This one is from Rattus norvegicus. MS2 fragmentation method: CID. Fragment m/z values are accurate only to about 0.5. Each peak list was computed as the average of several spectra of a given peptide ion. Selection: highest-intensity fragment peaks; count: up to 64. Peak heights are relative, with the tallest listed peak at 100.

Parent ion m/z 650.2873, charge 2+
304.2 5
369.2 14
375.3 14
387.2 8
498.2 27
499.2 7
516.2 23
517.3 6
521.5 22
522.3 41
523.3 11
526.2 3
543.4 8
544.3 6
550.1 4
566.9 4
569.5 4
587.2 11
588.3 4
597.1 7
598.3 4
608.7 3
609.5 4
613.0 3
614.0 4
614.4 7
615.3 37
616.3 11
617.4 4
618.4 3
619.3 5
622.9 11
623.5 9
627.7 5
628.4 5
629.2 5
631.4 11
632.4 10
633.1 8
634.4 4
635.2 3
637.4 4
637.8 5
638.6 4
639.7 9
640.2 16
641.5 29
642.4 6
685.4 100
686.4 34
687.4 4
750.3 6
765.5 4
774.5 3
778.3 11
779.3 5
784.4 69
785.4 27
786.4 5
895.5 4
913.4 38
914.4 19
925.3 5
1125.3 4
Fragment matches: 685.4 y5; 784.4 y6; 522.3 y4; 913.4 y7; 615.3 b5; 686.4 y5 M+1; 641.5 prec-H2O++; 785.4 y6 M+1; 498.2 b4-H2O; 516.2 b4; 521.5 y8++; 914.4 y7 M+1; 375.3 y3; 369.2 b3-H2O; 778.3 b6; 523.3 y4 M+1; 616.3 b5 M+1; 387.2 b3; 517.3 b4 M+1; 750.3 a6; 304.2 y2; 779.3 b6 M+1; 895.5 y7-H2O
Best hit: C[+39.9949]DKEVYFAER (firm)
Monoisotopic mass: 1298.5601 Da; Bonds covered: 7 of 9; Protein's organism: Rattus norvegicus